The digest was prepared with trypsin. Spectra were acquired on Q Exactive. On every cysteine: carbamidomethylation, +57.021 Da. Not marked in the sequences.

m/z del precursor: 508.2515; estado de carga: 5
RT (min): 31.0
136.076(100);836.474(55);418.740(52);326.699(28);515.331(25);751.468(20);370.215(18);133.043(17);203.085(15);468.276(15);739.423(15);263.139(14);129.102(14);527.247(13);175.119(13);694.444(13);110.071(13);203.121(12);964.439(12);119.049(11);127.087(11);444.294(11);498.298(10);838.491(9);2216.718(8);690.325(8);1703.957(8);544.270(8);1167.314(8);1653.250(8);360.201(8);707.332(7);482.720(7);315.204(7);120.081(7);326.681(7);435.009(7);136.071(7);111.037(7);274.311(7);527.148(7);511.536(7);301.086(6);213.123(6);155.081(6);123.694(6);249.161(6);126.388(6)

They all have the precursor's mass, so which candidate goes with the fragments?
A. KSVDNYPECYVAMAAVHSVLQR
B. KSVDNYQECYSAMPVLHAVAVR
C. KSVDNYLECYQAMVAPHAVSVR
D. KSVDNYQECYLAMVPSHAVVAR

D
Looking at matched b and y ions, we get 8 for A, 9 for B, 7 for C and 14 for D.

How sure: very high
Ion assignments: y1 = 175.12, y4 = 444.29, y5 = 515.33, y6 2+ = 326.70, y7 = 739.42, y7 2+ = 370.22, y8 = 836.47, y8 2+ = 418.74, y9 2+ = 468.28, b3 = 315.20, b5 = 544.27, b6 = 707.33, b8 = 964.44, b8 2+ = 482.72, y5-NH3 = 498.30, b5-NH3 = 527.25, int. AM = 203.09, imm H = 110.07, imm C(cam) = 133.04, imm Y = 136.08